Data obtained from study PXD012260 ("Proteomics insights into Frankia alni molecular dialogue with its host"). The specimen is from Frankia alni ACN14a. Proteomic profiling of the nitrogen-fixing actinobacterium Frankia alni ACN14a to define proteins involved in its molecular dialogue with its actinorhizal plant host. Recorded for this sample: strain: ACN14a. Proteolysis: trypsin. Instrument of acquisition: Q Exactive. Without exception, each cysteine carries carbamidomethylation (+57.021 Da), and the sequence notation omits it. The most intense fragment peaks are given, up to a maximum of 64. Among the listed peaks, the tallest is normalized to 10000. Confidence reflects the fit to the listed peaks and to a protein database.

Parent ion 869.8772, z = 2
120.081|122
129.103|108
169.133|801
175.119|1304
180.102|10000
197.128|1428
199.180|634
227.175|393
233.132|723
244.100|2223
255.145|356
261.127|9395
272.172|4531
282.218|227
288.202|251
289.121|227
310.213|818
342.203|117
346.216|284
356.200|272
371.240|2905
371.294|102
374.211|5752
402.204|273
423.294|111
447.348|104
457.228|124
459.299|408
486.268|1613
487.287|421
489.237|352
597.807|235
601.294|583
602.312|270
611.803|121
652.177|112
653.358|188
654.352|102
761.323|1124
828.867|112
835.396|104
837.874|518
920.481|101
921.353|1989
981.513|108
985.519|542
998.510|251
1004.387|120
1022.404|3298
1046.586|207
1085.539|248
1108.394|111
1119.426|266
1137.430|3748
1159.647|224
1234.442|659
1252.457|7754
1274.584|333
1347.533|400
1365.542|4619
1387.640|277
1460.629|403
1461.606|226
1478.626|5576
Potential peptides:
#1 LM[+15.9949]LLDDTCCDDVPR - very high
Modifications: oxidation on M2 | Elemental formula: C69H115N19O27S3 | Intensity explained: 76% | Cleavages seen: 12 of 13 | Observed mass: 1737.740 Da
Peak labels: 175.119 y(1)+, 197.128 b(2)-CH4SO+, 199.180 int. LL-CO, 227.175 int. LL, 233.132 a(2)+, 255.145 y(2)-NH3+, 261.127 b(2)+, 272.172 y(2)+, 310.213 b(3)-CH4SO+, 342.203 int. LLD, 346.216 a(3)+, 356.200 b(3)-H2O+, 371.240 y(3)+, 374.211 b(3)+, 423.294 b(4)-CH4SO+, 457.228 int. LLDD, 486.268 y(4)+, 489.237 int. M[+15.9949]LLD, 601.294 y(5)+, 761.323 y(6)+, 837.874 parent-CH4SO++, 921.353 y(7)+, 1004.387 y(8)-H2O+, 1022.404 y(8)+, 1119.426 y(9)-H2O+, 1137.430 y(9)+, 1234.442 y(10)-H2O+, 1252.457 y(10)+, 1347.533 y(11)-H2O+, 1365.542 y(11)+, 1461.606 y(12)-NH3+, 1478.626 y(12)+